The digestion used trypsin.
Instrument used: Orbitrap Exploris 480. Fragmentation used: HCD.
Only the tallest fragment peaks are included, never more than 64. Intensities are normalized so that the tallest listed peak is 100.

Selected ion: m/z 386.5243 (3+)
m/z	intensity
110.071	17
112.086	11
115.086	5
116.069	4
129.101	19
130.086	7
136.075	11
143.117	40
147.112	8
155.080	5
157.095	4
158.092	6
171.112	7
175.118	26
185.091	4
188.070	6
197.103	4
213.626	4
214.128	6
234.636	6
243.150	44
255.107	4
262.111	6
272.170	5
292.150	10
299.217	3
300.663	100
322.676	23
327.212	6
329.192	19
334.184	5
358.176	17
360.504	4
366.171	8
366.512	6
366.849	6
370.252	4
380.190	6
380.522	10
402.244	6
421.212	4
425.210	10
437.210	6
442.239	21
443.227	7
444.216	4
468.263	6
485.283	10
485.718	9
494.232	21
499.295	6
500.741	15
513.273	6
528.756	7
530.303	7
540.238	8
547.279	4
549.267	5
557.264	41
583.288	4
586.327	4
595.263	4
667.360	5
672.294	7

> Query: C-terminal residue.
R, that is, arginine.

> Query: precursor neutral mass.
Neutral mass = 3 × (m/z − 1.00728) = 1156.551 Da.

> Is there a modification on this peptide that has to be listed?
Negative.

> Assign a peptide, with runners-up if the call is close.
{"GLNNDSPERR": "99%"}

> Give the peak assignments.
112.086 is immonium R-NH3 | 143.117 is a2 | 158.092 is y1-NH3 | 171.112 is b2 | 175.118 is y1 | 322.676 is y5 2+ | 380.190 is y6 2+ | 380.522 is parent-H2O 3+ | 437.210 is y7 2+ | 485.718 is y8-NH3 2+ | 494.232 is y8 2+
Probably mixed in: RGLDDDRGPR (3+, m/z 386.20): 214.128 is b2 | 272.170 is y2 | 327.212 is b3 | 329.192 is y3 | 442.239 is b4 | 557.264 is b5 | 672.294 is b6